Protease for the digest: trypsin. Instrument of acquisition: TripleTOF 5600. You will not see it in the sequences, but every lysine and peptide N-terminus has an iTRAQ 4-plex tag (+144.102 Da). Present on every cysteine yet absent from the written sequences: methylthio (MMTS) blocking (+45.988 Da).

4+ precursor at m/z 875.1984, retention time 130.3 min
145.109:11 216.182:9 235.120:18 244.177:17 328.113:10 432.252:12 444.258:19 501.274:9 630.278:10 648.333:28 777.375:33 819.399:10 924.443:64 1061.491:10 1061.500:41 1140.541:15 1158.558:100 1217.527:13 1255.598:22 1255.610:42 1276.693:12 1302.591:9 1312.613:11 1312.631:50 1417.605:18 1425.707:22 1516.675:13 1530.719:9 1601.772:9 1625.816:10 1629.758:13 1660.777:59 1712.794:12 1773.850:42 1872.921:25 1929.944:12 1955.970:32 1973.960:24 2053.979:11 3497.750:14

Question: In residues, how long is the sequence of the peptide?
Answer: Residue count: 32.

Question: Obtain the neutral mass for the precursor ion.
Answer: It is 3496.764 Da, since (m/z − 1.00728) × 4 gives that value.

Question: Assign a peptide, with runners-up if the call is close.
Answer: VAEGSSSGMQVRPDDLVTVLGPPHFESEVASR
How sure: 99%
Alternative assignments: none close

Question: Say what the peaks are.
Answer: 145.109: cleaved tag, 216.182: a1, 235.120: int PH, 244.177: b1, 328.113: int PDD, 432.252: y4, 444.258: b3, 501.274: b4, 648.333: y6, 777.375: y7, 819.399: b8, 924.443: y8, 1061.500: y9, 1140.541: y10-H2O, 1158.558: y10, 1255.610: y11, 1312.631: y12, 1425.707: y13, 1625.816: y15, 1660.777: b15, 1773.850: b16, 1872.921: b17, 1955.970: b18-H2O, 1973.960: b18, 3497.750: prec

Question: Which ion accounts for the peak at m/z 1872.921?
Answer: The peak at m/z 1872.921 belongs to b17, i.e. the first 17 residues (VAEGSSSGMQVRPDDLV), charge 1+.

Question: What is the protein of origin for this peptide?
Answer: Lon protease (lon-2, B7J6T4), residues 571 to 602.